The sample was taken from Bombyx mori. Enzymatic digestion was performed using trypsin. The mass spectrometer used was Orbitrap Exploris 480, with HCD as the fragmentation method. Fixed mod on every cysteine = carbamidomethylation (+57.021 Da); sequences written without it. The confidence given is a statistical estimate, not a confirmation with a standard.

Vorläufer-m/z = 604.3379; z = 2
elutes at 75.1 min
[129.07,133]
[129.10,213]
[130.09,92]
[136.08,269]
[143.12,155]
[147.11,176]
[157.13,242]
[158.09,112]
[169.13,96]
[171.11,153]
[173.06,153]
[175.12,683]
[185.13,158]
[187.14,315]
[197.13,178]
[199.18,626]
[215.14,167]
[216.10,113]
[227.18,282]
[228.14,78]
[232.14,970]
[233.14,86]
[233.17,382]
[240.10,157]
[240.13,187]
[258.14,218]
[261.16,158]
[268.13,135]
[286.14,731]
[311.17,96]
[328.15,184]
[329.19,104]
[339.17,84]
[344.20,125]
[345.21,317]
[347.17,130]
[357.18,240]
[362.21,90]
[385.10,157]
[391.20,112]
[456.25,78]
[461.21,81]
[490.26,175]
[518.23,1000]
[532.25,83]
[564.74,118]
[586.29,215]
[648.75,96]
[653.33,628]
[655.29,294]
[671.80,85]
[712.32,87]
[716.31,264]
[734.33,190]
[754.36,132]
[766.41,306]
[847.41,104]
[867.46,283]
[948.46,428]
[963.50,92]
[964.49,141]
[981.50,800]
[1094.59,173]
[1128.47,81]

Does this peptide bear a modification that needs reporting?
No.

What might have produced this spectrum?
ILNTLYVTDR - almost certain, 99%

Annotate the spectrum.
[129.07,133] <unassigned>
[129.10,213] <unassigned>
[130.09,92] <unassigned>
[136.08,269] <imm Y>
[143.12,155] <unassigned>
[147.11,176] <unassigned>
[157.13,242] <unassigned>
[158.09,112] <y1-NH3>
[169.13,96] <unassigned>
[171.11,153] <unassigned>
[173.06,153] <unassigned>
[175.12,683] <y1>
[185.13,158] <unassigned>
[187.14,315] <unassigned>
[197.13,178] <unassigned>
[199.18,626] <a2>
[215.14,167] <unassigned>
[216.10,113] <unassigned>
[227.18,282] <b2>
[228.14,78] <unassigned>
[232.14,970] <unassigned>
[233.14,86] <unassigned>
[233.17,382] <unassigned>
[240.10,157] <unassigned>
[240.13,187] <unassigned>
[258.14,218] <unassigned>
[261.16,158] <unassigned>
[268.13,135] <unassigned>
[286.14,731] <unassigned>
[311.17,96] <unassigned>
[328.15,184] <unassigned>
[329.19,104] <unassigned>
[339.17,84] <unassigned>
[344.20,125] <unassigned>
[345.21,317] <unassigned>
[347.17,130] <unassigned>
[357.18,240] <unassigned>
[362.21,90] <unassigned>
[385.10,157] <unassigned>
[391.20,112] <y3>
[456.25,78] <unassigned>
[461.21,81] <unassigned>
[490.26,175] <y4>
[518.23,1000] <unassigned>
[532.25,83] <unassigned>
[564.74,118] <unassigned>
[586.29,215] <unassigned>
[648.75,96] <unassigned>
[653.33,628] <y5>
[655.29,294] <unassigned>
[671.80,85] <unassigned>
[712.32,87] <unassigned>
[716.31,264] <unassigned>
[734.33,190] <unassigned>
[754.36,132] <unassigned>
[766.41,306] <y6>
[847.41,104] <unassigned>
[867.46,283] <y7>
[948.46,428] <unassigned>
[963.50,92] <unassigned>
[964.49,141] <unassigned>
[981.50,800] <y8>
[1094.59,173] <y9>
[1128.47,81] <unassigned>

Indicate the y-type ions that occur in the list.
y1, y3, y4, y5, y6, y7, y8 and y9.